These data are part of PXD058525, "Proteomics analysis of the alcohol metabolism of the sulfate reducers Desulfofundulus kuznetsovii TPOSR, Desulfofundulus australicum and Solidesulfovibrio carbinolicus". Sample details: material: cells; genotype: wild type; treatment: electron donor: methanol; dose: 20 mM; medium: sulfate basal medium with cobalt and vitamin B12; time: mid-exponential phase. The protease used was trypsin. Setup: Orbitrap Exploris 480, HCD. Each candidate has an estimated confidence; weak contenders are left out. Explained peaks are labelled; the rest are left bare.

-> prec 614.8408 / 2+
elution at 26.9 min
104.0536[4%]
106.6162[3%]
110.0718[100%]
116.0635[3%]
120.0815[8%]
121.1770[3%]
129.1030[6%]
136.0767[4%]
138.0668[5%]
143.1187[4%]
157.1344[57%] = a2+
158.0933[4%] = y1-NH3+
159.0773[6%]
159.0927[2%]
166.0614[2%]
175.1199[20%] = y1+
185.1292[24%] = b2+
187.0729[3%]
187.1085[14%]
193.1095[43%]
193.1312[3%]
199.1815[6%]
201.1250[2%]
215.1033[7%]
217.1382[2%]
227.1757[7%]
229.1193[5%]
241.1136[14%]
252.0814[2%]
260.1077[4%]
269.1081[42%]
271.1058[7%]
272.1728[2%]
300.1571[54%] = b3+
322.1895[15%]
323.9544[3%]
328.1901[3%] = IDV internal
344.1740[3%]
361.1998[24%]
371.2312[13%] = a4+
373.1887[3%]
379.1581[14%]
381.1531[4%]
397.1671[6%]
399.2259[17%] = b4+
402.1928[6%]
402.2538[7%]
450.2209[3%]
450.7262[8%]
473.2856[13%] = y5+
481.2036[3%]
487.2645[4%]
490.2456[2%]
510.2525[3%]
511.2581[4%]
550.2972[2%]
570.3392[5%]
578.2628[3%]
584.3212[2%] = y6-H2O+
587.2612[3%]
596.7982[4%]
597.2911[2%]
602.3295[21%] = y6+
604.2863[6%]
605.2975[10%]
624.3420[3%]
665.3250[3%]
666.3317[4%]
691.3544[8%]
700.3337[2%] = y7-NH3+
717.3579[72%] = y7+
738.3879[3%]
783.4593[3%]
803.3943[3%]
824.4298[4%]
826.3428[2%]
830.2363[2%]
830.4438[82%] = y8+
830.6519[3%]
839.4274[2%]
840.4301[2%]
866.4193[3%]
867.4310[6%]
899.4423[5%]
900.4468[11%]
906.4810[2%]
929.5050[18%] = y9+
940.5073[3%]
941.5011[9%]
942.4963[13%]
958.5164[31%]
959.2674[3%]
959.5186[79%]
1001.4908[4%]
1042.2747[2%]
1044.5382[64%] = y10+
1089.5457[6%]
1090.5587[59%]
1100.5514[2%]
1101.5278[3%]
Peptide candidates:
#1 AIDVIDEAGAVR, probability 90%
Molecular formula: C52H89N15O19 | Mass error: +17.2 ppm | Bond coverage: 7 of 11 | Order not shown by the fragments: A1-I2, A8-V11
Further peaks fit a co-eluting peptide: HMQLLNEWR (2+), giving 269.1081: b2+ | 361.1998: y2+ | 397.1671: b3+ | 490.2456: y3+ | 510.2525: b4+ | 604.2863: y4+ | 866.4193: b7+ | 958.5164: y7+